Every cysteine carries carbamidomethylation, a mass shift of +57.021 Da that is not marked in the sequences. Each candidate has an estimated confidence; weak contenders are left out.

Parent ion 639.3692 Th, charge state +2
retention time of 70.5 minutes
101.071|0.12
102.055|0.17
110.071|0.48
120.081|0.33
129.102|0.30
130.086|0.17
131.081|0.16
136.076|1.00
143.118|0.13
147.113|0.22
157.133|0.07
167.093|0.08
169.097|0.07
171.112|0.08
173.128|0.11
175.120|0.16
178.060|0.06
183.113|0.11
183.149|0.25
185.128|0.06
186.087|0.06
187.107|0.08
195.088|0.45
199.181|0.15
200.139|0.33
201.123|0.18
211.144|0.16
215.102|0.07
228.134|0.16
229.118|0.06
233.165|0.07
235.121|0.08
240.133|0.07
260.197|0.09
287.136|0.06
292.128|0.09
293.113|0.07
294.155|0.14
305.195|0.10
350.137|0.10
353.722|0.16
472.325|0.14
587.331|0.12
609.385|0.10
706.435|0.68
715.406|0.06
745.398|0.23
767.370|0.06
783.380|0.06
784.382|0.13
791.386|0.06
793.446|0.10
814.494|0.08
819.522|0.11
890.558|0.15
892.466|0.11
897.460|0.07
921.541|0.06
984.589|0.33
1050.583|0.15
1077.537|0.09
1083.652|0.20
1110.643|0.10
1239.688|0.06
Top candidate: GHVGLVQELLGR (0.70) or another sequence or form (0.30)
Precursor neutral mass: 1276.724 Da
Ion assignments:
101.071|0.12 Q immonium
102.055|0.17 E immonium
110.071|0.48 H immonium
120.081|0.33 unknown
129.102|0.30 unknown
130.086|0.17 unknown
131.081|0.16 unknown
136.076|1.00 unknown
143.118|0.13 unknown
147.113|0.22 unknown
157.133|0.07 unknown
167.093|0.08 a(2)
169.097|0.07 unknown
171.112|0.08 unknown
173.128|0.11 unknown
175.120|0.16 y(1)
178.060|0.06 unknown
183.113|0.11 unknown
183.149|0.25 unknown
185.128|0.06 unknown
186.087|0.06 unknown
187.107|0.08 unknown
195.088|0.45 b(2)
199.181|0.15 unknown
200.139|0.33 unknown
201.123|0.18 unknown
211.144|0.16 unknown
215.102|0.07 unknown
228.134|0.16 unknown
229.118|0.06 unknown
233.165|0.07 unknown
235.121|0.08 unknown
240.133|0.07 unknown
260.197|0.09 unknown
287.136|0.06 unknown
292.128|0.09 unknown
293.113|0.07 unknown
294.155|0.14 b(3)
305.195|0.10 unknown
350.137|0.10 unknown
353.722|0.16 unknown
472.325|0.14 unknown
587.331|0.12 unknown
609.385|0.10 unknown
706.435|0.68 unknown
715.406|0.06 y(6)
745.398|0.23 unknown
767.370|0.06 unknown
783.380|0.06 unknown
784.382|0.13 unknown
791.386|0.06 unknown
793.446|0.10 unknown
814.494|0.08 y(7)
819.522|0.11 unknown
890.558|0.15 unknown
892.466|0.11 unknown
897.460|0.07 unknown
921.541|0.06 unknown
984.589|0.33 y(9)
1050.583|0.15 unknown
1077.537|0.09 unknown
1083.652|0.20 y(10)
1110.643|0.10 unknown
1239.688|0.06 unknown

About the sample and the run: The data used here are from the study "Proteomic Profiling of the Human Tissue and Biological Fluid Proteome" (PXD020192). The biological material was derived from Homo sapiens. The sample: material: frontal cortex; clinical group: normal. The peptides result from digestion with trypsin. Instrument used: Q Exactive HF. Fragmentation used: HCD.